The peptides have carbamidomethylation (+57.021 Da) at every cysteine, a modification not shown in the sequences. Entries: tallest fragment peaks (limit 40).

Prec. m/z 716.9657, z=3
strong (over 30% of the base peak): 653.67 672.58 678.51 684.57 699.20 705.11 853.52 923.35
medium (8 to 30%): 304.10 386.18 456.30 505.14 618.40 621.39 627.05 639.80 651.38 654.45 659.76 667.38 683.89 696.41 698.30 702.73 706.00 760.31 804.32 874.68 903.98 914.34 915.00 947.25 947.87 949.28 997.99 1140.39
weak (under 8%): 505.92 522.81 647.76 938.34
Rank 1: GPTSTSVDS[+79.9663]IDGT[+79.9663]PVRDER (98%)
Mods: phosphorylation on S9 and phosphorylation on T13
Formula: C80H135N25O40P2
Mass error: -1.0 ppm
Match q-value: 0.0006
Source protein: Regulation of nuclear pre-mRNA domain-containing protein 2 (Rprd2, Q6NXI6)
Protein's organism: Mus musculus
Precursor neutral mass: 2147.875 Da
Fragment assignments: y2 (304.10), y6^2 (386.18), y11-98^2 (653.67), p-98^3 (684.57), y18^3 (698.30), y11^2 (702.73), y12^2 (760.31), y14-98^2 (804.32), y14^2 (853.52), b17-98^2 (874.68), y15^2 (903.98), b17-18^2 (914.34), b17^2 (923.35), y16-18^2 (938.34), y16^2 (947.25), y17^2 (997.99), b11 (1140.39)

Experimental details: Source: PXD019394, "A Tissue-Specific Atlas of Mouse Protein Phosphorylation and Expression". The material is from Mus musculus. Experimental condition: run type: fraction series; material: testis; extract: phosphopeptides, SCX-IMAC enrichment; fraction: 5. Digestion protease: trypsin. Acquisition details: instrument LTQ Orbitrap, fragmentation CID. Fragment m/z values are accurate only to about 0.5.